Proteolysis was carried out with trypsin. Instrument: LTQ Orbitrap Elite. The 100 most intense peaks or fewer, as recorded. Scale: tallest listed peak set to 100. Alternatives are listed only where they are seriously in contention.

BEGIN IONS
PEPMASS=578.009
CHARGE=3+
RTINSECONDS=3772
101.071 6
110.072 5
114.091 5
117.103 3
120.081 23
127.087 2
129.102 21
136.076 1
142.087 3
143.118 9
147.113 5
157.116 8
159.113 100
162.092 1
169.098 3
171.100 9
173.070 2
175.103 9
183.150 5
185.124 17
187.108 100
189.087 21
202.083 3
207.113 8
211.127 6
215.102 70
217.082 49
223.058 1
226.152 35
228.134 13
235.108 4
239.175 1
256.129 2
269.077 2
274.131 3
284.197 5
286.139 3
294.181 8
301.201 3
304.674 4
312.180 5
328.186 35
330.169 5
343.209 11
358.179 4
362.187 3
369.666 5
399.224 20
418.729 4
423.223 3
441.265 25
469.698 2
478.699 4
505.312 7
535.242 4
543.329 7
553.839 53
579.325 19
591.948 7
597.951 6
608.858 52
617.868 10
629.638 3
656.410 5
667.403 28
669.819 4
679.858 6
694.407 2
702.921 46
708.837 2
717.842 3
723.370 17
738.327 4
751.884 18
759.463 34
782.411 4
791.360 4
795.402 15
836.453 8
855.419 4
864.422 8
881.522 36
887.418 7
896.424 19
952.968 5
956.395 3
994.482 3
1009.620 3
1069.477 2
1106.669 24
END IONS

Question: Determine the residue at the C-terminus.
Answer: That is arginine (R).

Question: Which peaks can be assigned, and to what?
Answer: immonium Q 101.07, internal PA 169.10, a2 187.11, b2 215.10, internal VQ 228.13, internal VLA 284.20, b3 328.19, y3 343.21, b4 399.22, y8^2 441.27, y9^2 505.31, y5 543.33, y10^2 553.84, y11-18^2 608.86, y11^2 617.87, y6 656.41, y12^2 667.40, y13-17^2 694.41, y13^2 702.92, y14^2 759.46, y8 881.52, y9 1009.62, y10 1106.67

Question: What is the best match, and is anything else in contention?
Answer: {"DVLAVQPKPQLTVPAR": 0.99}

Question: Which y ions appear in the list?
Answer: y3, y5, y6, y8, y9, y10, y11, y12, y13 and y14.

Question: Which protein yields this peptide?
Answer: Uncharacterized protein (POCTA_138.1.T0090058, A0A8S1SCR8, Paramecium octaurelia), residues 7284 to 7299 (shared; other genes: 2).